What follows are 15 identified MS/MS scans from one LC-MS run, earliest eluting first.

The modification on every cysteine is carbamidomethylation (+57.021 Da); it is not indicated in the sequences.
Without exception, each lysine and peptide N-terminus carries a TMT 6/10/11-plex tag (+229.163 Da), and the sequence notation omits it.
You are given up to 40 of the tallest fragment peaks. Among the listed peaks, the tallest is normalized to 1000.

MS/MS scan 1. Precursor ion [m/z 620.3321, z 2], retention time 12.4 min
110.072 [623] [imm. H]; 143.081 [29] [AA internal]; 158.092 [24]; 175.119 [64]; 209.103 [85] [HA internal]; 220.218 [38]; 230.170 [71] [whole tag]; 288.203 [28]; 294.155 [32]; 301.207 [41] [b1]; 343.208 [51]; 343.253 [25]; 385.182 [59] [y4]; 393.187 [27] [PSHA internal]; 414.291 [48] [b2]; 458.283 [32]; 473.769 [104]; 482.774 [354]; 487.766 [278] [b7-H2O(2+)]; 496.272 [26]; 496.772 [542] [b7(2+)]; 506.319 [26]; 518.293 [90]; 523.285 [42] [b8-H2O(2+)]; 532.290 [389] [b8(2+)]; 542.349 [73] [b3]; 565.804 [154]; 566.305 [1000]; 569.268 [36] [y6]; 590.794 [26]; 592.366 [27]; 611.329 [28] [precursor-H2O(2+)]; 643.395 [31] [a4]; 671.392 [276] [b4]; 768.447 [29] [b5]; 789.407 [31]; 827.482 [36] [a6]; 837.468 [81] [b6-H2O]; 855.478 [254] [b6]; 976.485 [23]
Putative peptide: AIQEPSHAAS (99%)
Modifications: only the fixed ones
Chemical formula: C50[13C]4H87N14[15N]O18
Monoisotopic mass: 1238.6458 Da

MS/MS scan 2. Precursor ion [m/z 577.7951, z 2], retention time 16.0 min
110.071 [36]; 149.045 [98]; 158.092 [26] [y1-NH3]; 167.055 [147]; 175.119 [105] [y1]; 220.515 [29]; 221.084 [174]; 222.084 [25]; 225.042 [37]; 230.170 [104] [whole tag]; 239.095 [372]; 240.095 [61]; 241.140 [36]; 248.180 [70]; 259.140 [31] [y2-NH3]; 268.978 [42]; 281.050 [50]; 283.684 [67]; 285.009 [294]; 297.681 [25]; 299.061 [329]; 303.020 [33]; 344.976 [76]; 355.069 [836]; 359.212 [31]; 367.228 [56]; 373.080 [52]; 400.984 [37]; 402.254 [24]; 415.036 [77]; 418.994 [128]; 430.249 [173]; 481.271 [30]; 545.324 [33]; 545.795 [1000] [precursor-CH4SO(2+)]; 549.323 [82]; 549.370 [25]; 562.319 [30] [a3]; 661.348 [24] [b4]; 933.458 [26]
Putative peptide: SSWAM(+15.99)ATR (90%)
Modifications: oxidation on M5
Chemical formula: C46[13C]4H80N13[15N]O15S
Monoisotopic mass: 1153.5753 Da

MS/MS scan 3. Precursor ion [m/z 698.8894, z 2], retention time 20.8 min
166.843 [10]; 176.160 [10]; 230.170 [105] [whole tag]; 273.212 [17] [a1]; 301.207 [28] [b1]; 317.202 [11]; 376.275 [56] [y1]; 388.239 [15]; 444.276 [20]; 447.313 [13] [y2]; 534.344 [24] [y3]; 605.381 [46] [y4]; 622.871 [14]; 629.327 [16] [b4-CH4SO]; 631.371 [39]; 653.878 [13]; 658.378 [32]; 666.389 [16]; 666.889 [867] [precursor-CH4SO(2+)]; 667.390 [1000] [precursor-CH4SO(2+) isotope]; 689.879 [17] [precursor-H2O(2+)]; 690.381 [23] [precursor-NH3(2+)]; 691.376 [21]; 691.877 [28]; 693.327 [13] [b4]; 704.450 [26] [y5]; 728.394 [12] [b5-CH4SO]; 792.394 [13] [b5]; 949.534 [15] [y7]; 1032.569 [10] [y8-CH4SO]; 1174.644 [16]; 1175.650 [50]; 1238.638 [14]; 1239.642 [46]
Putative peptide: AM(+15.99)NMVASAK (85%)
Modifications: oxidation on M2
Chemical formula: C53[13C]8H107N13[15N]2O17S2
Monoisotopic mass: 1395.7620 Da

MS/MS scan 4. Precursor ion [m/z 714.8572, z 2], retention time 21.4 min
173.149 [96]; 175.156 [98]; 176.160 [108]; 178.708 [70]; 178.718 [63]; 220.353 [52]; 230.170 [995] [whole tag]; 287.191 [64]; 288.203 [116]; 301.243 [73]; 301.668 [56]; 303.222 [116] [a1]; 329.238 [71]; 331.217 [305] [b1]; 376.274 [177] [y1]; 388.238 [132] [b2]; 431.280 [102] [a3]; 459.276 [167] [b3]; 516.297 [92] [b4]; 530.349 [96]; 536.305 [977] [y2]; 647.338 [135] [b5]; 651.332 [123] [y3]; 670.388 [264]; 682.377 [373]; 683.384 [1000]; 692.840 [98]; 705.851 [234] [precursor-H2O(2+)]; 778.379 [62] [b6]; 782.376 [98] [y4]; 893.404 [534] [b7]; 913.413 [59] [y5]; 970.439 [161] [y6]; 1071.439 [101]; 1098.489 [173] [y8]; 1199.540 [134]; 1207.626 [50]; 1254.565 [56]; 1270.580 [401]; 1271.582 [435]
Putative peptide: TGAGMMDCK (99%)
Modifications: only the fixed ones
Chemical formula: C52[13C]8H103N13[15N]2O18S3
Monoisotopic mass: 1427.6977 Da

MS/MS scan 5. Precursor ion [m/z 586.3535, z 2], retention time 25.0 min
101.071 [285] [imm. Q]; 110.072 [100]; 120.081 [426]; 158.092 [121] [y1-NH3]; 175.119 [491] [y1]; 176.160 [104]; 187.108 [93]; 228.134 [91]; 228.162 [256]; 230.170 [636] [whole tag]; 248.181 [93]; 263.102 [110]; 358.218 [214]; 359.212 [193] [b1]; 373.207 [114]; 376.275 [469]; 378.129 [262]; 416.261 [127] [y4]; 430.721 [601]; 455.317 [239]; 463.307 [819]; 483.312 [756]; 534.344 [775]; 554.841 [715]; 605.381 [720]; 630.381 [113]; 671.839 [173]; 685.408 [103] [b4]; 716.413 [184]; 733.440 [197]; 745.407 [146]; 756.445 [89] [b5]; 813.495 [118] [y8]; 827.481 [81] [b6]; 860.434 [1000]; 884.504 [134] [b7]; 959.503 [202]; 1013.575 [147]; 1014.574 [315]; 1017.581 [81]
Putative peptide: EVQVAAGLR (90%)
Modifications: only the fixed ones
Chemical formula: C48[13C]4H91N14[15N]O15
Monoisotopic mass: 1170.6924 Da

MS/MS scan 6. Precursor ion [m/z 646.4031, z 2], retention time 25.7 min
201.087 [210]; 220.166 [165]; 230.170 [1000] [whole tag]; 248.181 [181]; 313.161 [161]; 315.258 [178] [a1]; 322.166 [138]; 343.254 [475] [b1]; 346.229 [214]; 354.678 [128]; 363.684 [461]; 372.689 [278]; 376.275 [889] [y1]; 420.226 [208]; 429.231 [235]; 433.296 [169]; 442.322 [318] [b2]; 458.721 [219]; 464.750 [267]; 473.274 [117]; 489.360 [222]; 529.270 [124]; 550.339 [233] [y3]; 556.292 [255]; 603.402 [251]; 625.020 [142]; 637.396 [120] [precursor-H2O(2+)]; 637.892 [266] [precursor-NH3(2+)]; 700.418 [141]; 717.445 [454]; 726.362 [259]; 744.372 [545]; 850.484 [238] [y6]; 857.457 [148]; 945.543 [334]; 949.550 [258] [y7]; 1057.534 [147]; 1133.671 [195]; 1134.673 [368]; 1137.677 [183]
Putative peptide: LVNSVSSK (99%)
Modifications: only the fixed ones
Chemical formula: C51[13C]8H104N12[15N]2O17
Monoisotopic mass: 1290.7913 Da

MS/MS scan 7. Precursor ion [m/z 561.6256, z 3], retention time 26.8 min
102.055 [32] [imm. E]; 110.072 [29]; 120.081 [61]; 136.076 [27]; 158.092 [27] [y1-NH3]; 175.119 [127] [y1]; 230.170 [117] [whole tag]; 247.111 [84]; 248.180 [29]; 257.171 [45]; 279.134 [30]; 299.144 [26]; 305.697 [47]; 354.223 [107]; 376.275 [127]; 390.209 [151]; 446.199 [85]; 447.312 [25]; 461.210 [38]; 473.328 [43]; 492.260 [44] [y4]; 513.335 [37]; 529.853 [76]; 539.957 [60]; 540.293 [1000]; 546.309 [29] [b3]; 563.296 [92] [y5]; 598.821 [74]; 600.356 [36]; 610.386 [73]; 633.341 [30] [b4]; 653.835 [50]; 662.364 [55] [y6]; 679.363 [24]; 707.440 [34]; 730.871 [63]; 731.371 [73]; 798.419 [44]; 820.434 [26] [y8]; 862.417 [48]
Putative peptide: SQTSTESAVASVMR (90%)
Modifications: only the fixed ones
Chemical formula: C65[13C]4H120N19[15N]O26S
Monoisotopic mass: 1681.8508 Da
Probable second peptide in the scan: ALADM(+15.99)DLPPHK [z=3] - y1 (376.28), y2 (513.34), b4 (600.36), y3 (610.39), y4 (707.44), b6 (862.42)

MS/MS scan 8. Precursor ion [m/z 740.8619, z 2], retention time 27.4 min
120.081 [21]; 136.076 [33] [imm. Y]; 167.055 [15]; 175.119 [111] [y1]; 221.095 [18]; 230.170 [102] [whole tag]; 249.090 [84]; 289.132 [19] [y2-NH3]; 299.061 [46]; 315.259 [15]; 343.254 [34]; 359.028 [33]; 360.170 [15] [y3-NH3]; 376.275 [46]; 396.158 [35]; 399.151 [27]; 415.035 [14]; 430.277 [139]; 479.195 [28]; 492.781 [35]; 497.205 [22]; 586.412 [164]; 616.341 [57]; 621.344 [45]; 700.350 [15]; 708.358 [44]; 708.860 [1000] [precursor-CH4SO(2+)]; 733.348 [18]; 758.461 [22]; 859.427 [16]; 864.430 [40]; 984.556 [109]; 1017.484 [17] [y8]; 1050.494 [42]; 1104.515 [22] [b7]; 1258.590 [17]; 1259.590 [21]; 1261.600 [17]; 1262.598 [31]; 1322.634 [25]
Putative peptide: M(+15.99)SSNYYLAMR (90%)
Modifications: oxidation on M1
Chemical formula: C61[13C]4H102N15[15N]O19S2
Monoisotopic mass: 1479.7053 Da

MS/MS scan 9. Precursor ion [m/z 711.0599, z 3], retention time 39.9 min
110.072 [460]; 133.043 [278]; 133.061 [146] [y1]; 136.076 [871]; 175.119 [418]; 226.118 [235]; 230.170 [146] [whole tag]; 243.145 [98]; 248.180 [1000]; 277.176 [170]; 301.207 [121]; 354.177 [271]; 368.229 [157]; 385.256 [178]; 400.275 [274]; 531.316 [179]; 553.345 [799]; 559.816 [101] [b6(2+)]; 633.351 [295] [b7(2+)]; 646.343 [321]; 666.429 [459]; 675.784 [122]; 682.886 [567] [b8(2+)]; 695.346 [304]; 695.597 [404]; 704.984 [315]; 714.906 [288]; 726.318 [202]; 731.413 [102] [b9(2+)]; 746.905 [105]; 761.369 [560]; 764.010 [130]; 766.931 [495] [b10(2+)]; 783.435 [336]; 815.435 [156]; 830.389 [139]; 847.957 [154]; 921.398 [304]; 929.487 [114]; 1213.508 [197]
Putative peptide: MVKDGEFVPAPQQLN (90%)
Modifications: only the fixed ones
Chemical formula: C90[13C]8H157N21[15N]2O27S
Monoisotopic mass: 2130.1549 Da

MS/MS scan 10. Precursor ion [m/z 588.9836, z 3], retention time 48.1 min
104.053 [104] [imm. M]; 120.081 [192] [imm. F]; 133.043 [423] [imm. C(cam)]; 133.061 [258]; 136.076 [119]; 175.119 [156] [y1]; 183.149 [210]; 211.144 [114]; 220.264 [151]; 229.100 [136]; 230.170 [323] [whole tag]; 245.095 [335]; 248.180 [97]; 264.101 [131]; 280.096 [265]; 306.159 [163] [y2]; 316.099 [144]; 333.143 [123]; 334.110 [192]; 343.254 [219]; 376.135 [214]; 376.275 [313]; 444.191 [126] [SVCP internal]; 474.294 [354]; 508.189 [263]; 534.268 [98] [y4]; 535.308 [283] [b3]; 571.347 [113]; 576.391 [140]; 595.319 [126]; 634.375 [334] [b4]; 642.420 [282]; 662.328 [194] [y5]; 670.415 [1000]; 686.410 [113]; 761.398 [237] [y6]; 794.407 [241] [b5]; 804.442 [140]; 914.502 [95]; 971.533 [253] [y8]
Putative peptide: FASVCPLVQVEMR (99%)
Modifications: only the fixed ones
Chemical formula: C75[13C]4H130N19[15N]O21S2
Monoisotopic mass: 1763.9265 Da

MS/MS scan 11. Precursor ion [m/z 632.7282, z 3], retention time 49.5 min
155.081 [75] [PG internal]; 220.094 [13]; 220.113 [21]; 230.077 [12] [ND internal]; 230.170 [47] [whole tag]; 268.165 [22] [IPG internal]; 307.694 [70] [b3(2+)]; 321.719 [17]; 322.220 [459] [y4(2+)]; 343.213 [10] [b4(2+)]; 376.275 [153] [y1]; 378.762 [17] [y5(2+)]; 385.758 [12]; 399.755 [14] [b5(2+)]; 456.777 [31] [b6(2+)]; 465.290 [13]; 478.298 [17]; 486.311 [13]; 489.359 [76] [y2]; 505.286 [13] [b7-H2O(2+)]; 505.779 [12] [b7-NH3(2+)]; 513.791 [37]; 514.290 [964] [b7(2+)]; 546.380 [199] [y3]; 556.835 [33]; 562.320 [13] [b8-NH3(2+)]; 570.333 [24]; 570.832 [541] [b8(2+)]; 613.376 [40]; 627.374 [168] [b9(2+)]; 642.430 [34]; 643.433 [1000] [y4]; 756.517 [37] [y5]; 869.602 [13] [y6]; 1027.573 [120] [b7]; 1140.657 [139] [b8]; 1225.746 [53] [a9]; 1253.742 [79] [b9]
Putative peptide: RLDAINDLIPGLK (99%)
Modifications: only the fixed ones
Chemical formula: C80[13C]8H152N20[15N]2O23
Monoisotopic mass: 1895.1610 Da

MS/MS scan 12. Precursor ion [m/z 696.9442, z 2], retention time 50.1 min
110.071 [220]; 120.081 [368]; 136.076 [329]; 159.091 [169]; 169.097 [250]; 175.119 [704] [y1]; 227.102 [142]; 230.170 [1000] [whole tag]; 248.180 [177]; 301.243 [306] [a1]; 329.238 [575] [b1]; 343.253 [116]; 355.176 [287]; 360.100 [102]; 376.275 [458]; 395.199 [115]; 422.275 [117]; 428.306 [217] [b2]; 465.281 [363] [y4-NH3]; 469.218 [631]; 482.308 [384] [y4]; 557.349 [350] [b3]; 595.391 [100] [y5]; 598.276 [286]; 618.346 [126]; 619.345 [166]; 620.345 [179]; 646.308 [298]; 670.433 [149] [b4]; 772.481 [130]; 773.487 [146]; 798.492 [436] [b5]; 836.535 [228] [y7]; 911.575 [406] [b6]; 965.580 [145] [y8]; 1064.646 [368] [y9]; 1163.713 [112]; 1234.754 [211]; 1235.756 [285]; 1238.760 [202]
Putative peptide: VVEIQLPPLR (99%)
Modifications: only the fixed ones
Chemical formula: C62[13C]4H114N15[15N]O16
Monoisotopic mass: 1391.8703 Da

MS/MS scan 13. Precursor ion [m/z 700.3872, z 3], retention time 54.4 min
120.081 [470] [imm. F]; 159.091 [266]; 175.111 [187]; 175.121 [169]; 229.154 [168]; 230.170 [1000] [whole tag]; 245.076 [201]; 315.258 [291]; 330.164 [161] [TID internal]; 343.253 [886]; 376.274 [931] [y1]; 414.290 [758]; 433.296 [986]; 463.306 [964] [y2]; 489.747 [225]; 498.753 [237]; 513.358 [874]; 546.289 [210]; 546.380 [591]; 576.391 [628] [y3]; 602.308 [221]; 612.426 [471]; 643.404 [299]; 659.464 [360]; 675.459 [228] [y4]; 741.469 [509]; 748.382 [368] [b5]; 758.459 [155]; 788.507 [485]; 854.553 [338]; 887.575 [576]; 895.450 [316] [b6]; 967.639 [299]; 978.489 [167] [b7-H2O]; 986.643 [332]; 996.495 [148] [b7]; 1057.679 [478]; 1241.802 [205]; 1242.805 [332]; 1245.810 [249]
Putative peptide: GENFAFTIDEAVLSK (99%)
Modifications: only the fixed ones
Chemical formula: C90[13C]8H153N19[15N]2O29
Monoisotopic mass: 2098.1352 Da
Probable second peptide in the scan: LAVVEILGK [z=2] - b2 (414.29), y2 (433.30), b3 (513.36), y3 (546.38), b4 (612.43), y4 (659.46), b5 (741.47), y5 (788.51), b6 (854.55), y6 (887.58), b7 (967.64), y7 (986.64), y8 (1057.68)

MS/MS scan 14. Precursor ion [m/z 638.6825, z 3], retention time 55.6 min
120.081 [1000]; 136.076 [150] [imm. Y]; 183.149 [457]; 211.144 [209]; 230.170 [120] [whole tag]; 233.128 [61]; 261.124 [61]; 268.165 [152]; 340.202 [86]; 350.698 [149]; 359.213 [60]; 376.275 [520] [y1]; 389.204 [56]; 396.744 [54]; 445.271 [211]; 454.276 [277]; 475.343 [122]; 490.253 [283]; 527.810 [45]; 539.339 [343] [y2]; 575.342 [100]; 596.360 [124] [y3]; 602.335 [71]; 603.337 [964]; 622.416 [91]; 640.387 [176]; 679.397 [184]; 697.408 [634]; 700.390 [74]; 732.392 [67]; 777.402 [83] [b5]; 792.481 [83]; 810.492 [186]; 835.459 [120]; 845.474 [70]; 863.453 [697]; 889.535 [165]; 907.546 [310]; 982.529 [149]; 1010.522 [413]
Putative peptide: ASLM(+15.99)ELAEDLGYK (90%)
Modifications: oxidation on M4
Chemical formula: C79[13C]8H142N16[15N]2O27S
Monoisotopic mass: 1913.0222 Da

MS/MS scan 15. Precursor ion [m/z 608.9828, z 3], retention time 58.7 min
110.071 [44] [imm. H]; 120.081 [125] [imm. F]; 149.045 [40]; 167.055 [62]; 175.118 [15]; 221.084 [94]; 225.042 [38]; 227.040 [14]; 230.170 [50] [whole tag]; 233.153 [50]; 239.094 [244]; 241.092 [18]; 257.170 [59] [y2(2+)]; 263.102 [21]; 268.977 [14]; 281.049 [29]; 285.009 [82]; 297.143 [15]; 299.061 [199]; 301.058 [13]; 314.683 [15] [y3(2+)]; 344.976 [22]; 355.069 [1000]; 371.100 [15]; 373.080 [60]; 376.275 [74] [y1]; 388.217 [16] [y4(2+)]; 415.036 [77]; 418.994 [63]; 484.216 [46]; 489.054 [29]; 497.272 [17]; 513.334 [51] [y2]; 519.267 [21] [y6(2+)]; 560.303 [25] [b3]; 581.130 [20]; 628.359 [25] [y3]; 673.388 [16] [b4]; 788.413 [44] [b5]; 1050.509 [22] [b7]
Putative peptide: GSWLDFDFDHK (99%)
Modifications: only the fixed ones
Chemical formula: C80[13C]8H123N17[15N]2O23
Monoisotopic mass: 1823.9248 Da

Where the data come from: organism=Oceanidesulfovibrio marinus. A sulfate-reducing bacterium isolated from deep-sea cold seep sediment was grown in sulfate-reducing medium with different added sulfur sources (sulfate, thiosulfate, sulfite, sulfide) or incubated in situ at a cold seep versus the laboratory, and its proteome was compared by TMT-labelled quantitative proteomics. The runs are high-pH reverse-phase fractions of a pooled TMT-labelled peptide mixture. Conditions of this sample: run type: fraction series; strain: CS1; material: cells. Protease: trypsin. Acquisition: HCD on Q Exactive Plus.